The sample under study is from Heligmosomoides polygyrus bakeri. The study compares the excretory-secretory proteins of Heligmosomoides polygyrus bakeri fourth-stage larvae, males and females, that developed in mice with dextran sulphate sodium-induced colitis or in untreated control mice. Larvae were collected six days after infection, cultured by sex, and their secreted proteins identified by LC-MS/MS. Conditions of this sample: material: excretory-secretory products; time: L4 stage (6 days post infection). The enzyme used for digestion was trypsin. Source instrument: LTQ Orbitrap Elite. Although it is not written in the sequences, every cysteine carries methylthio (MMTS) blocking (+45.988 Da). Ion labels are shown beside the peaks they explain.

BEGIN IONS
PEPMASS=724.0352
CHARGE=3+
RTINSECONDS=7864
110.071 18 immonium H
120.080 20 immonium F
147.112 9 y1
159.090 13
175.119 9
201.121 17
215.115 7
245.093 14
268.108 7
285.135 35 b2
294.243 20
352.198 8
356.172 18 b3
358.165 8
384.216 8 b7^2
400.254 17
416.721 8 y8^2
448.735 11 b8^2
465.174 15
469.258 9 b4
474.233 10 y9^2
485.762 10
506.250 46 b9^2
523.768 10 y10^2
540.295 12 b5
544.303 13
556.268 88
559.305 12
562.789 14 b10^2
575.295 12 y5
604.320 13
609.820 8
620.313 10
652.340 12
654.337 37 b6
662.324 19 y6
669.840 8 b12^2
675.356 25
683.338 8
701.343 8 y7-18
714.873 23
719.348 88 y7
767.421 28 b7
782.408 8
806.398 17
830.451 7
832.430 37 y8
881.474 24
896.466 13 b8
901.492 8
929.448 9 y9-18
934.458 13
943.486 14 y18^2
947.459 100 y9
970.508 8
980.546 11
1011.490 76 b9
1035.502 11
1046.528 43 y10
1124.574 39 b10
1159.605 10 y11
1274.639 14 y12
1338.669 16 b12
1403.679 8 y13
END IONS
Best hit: FHALANIEDLVDLGSGSFHK (99%)
PTMs: none
Monoisotopic mass: 2169.0855 Da
Intensity explained: 64%
Bonds covered: 15 of 19
Protein's organism: Heligmosomoides polygyrus
Specificity: one end was not made by the enzyme